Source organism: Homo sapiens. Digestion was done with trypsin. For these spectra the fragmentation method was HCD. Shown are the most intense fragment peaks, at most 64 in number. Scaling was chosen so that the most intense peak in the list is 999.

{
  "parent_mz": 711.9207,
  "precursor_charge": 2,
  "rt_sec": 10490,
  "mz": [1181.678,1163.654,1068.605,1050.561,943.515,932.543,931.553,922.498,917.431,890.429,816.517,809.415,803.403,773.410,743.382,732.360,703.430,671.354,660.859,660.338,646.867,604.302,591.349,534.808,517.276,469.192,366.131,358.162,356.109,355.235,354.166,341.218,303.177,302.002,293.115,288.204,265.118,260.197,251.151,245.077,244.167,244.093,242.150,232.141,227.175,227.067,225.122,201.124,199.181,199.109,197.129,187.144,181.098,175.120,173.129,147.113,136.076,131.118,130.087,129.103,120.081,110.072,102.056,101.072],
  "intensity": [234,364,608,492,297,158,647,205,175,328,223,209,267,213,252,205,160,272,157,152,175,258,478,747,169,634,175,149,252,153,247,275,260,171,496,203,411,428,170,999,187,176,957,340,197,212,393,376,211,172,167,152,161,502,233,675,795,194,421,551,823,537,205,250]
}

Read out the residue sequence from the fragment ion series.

Precursor m/z = 711.9207, charge = 2+, neutral mass = 1421.827 Da.

y ladder from the C-terminus, baseline water + proton = 19.018:
y1 147.113: +128.095 = K
y2 260.197: +113.084 = L/I
y ion 703.430: +443.233 = an unresolved gap
y ion 816.517: +113.087 = L/I
y ion 931.553: +115.036 = D
y ion 1068.605: +137.052 = H
y ion 1181.678: +113.073 = L/I
Going from the last y ion to the whole peptide (MH+): 241.16 = a gap, perhaps L/I + Q

b series read N-terminus first; origin at a proton (1.007):
b2 242.150: +241.143 = a gap, perhaps L/I + Q
b3 355.235: +113.085 = L/I
b ion 922.498: +567.263 = an unresolved gap
b ion 1050.561: +128.063 = a gap, perhaps Q, or A + G
b ion 1163.654: +113.093 = L/I
Subtract the last b ion from the whole peptide (MH+, less water): 241.17 = a gap, perhaps K + L/I

From b 922.498, y 703.430 and the neutral mass: 202.09 = a gap, perhaps A + M, or T + T

Together the steps give <gap 241.143>LHDL<gap 202.09><gap 128.063>LLK, with each open stretch written as its mass. Mass does not tell L from I, so L stands for either.

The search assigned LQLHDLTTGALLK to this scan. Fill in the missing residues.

LQ weighs 241.143, for the gap of 241.143.
TT weighs 202.095, for the gap of 202.09.
GA weighs 128.059, for the gap of 128.063.
The whole peptide comes to 1421.824 Da, against 1421.827 measured.

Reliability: very strong, 99%
Marked peaks:
* 101.072 = immonium Q
* 110.072 = immonium H
* 129.103 = y1-H2O
* 130.087 = y1-NH3
* 147.113 = y1
* 225.122 = b2-NH3
* 242.150 = b2
* 260.197 = y2
* 355.235 = b3
* 517.276 = b10-NH3++
* 534.808 = y10++
* 591.349 = y11++
* 646.867 = y12-NH3++
* 703.430 = y7
* 816.517 = y8
* 922.498 = b8
* 931.553 = y9
* 1050.561 = b10
* 1068.605 = y10
* 1163.654 = b11
* 1181.678 = y11